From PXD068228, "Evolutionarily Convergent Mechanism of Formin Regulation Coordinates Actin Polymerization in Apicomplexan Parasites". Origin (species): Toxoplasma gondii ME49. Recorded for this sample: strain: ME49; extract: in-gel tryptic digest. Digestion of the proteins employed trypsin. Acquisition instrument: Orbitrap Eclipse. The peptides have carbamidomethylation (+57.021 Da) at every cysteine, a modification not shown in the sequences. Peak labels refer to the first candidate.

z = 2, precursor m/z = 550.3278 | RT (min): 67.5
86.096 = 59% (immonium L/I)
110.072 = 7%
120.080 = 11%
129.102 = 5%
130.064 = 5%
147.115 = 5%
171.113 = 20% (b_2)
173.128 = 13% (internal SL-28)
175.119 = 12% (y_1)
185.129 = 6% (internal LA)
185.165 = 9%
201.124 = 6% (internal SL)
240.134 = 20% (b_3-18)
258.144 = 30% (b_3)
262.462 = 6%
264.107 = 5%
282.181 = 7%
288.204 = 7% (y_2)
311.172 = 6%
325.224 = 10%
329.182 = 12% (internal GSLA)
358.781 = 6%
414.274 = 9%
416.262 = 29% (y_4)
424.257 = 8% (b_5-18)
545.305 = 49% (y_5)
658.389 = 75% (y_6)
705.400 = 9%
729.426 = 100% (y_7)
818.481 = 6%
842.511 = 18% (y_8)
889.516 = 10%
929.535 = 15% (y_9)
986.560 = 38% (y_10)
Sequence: LGSLAIEGALR
Conf.: confident, 99%
Mods: none | Elemental formula: C48H86N14O15 | Monoisotopic mass: 1098.6397 Da | Protein match: Acetyl-CoA acetyltransferase (TGME49_301120, A0A125YTZ3) | Position in protein: 48-58